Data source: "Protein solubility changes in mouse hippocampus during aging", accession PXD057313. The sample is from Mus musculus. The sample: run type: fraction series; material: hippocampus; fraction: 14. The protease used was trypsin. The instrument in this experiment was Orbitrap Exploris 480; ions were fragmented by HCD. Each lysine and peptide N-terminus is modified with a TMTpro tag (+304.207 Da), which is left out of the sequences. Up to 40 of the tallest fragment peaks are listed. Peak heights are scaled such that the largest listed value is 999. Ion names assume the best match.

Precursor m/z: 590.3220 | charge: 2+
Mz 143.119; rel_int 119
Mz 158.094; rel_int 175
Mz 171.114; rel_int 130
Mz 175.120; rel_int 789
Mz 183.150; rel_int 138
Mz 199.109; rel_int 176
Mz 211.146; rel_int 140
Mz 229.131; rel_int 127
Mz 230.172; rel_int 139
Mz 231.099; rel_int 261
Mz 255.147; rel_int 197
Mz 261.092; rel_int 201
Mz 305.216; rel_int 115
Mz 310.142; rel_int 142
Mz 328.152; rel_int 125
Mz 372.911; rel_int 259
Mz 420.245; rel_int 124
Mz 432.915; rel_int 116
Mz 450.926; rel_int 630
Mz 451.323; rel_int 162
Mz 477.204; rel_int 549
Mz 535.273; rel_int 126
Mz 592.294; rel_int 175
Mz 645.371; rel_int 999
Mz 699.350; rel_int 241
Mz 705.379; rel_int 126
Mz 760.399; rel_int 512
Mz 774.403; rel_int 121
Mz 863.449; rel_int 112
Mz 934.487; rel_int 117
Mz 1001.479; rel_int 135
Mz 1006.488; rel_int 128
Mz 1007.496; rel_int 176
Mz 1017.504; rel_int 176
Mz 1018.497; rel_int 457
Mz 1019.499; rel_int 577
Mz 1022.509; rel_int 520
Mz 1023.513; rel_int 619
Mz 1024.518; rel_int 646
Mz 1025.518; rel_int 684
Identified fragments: y1 +R = 175.12, y7 = 645.37, y8 +D = 760.40, b1 +D = 420.25, b2 +D = 535.27, b3 +G = 592.29, b4 +L = 705.38, b6 +SA = 863.45, b7 +A = 934.49, y1-NH3 = 158.09, y2-NH3 = 229.13, b5-H2O = 774.40, cleaved tag = 305.22
Assignment: DDGLSAAAR [near certain]
Formula: C42[13C]7H83N13[15N]2O18
Theoretical neutral mass: 1178.6216 Da
Precursor mass error: +6.6 ppm
Matched intensity: 32%
Backbone bonds with an ion: 7 of 8
Residues the ladder does not order: S5-A6